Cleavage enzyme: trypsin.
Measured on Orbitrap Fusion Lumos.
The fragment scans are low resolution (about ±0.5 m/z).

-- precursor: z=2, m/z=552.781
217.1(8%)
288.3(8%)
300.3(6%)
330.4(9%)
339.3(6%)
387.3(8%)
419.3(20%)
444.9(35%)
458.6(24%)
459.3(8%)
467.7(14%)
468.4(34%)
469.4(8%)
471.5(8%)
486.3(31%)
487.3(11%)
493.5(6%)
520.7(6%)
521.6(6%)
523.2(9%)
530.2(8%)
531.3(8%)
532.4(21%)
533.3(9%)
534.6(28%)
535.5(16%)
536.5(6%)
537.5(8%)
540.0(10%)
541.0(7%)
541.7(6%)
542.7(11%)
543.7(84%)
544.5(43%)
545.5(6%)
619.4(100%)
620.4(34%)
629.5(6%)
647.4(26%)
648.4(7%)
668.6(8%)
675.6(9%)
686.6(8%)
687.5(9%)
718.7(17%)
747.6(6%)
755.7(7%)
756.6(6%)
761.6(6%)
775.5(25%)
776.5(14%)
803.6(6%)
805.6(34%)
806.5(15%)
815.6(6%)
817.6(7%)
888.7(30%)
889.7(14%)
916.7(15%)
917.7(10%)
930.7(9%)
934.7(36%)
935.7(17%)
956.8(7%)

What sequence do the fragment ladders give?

In neutral form, the 2+ precursor at m/z 552.781 has a mass of 1103.547 Da.

Reading from the C-terminal end, the y series starts at water plus a proton (19.018):
y? 419.3: +400.3 = an unresolved gap
y? 532.4: +113.1 = L/I
y? 619.4: +87.0 = S
y? 805.6: +186.2 = a gap that may be W, or A + D, or E + G, or S + V (this step gives no order)
y? 934.7: +129.1 = E
Interval from the last y ion to the full peptide (MH+): 169.9 = a gap that may be A + V, or G + L/I (this step gives no order)

b ions, from the N-terminus, starting at a proton (1.007):
b? 300.3: +299.3 = a gap that may be L/I + W (this step gives no order)
b? 387.3: +87.0 = S
b? 486.3: +99.0 = V
b? 686.6: +200.3 = a gap that may be A + E, or C + P, or L/I + S, or T + V (this step gives no order)
b? 815.6: +129.0 = E
From the final b ion to the full peptide (MH+, water subtracted): 270.9 = a gap that may be D + R (this step gives no order)

Combined: [gap 169.9]ESVSLE[gap 270.9]. These steps give only the mass of each gap. L stands for leucine or isoleucine, which have the same mass.

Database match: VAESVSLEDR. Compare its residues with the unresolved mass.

Gap 169.9 -> VA (170.106)
Gap 270.9 -> DR (271.128)
The whole peptide comes to 1103.546 Da, against 1103.547 measured.

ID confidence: almost certain, 99%
Assigned peaks:
- y3, 419.3
- y4, 532.4
- y5, 619.4
- y7, 805.6
- y8, 934.7
- b3, 300.3
- b4, 387.3
- b5, 486.3
- b7, 686.6
- b8, 815.6
- p-H2O 2+, 543.7
- b5 M+1, 487.3
- y4 M+1, 533.3
- y5 M+1, 620.4
- y7 M+1, 806.5
- y8 M+1, 935.7